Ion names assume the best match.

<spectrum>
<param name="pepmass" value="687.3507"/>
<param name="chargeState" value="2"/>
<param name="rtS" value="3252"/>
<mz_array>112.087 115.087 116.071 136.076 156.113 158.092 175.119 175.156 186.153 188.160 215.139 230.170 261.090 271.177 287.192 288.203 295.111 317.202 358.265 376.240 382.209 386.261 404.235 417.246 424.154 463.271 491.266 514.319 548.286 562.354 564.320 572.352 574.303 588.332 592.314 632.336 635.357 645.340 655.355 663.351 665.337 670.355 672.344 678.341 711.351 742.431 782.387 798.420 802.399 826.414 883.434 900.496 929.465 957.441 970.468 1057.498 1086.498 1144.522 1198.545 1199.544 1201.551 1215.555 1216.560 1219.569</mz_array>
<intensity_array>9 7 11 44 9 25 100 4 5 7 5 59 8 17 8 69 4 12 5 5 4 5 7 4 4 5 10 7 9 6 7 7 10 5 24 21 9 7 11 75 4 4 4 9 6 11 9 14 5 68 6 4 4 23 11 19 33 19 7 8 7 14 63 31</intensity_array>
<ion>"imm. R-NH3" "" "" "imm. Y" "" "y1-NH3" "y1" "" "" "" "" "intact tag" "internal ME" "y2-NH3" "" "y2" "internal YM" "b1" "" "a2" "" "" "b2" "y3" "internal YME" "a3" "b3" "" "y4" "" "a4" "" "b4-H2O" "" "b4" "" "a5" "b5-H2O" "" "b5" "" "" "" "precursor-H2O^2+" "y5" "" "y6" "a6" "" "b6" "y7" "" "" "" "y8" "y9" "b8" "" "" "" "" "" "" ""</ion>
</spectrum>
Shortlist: {"(+229.16)-SSSTAYMELR": "70%"}

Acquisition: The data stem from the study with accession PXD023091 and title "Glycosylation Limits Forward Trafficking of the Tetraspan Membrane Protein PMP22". The sample comes from Homo sapiens. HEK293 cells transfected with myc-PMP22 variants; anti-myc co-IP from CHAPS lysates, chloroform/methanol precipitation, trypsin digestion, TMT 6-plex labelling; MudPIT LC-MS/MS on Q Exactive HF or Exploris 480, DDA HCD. Sample conditions: strain: HEK293; material: cell lysate; treatment: anti-myc co-immunoprecipitation (PMP22 bait); extract: anti-myc immunoprecipitate; method: TMT 6-plex, MudPIT LC-MS/MS. Protease: trypsin. Fragmentation: HCD.